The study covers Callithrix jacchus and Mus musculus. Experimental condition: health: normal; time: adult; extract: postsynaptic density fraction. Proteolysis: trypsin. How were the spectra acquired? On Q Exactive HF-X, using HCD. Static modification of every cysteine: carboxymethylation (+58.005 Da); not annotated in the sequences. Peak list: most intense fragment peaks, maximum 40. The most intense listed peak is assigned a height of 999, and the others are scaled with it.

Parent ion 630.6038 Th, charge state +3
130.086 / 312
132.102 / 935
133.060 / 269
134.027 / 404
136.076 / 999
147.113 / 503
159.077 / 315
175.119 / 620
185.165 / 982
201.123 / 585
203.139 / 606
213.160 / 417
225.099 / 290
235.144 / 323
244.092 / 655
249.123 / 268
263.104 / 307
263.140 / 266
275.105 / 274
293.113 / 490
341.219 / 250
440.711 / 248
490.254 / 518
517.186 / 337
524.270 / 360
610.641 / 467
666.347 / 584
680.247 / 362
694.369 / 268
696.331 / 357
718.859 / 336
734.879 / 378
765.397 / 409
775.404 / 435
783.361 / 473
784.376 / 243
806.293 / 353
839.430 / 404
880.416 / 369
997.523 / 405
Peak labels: immonium Y at 136.076, y1 at 175.119, b2 at 225.099, y8^2 at 440.711, y6 at 696.331, y7 at 783.361, b7 at 806.293, y8 at 880.416
Candidate: SHSYSDEFGPSGTDFTR
Match confidence: 0.90
Elemental formula: C81H112N22O31
Theoretical neutral mass: 1888.7864 Da
Explained intensity: 21%
Backbone bonds with an ion: 6 of 16
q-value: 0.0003
Residues whose order the peaks leave open: S1-H2, S3-E7, F8-G9, G12-T16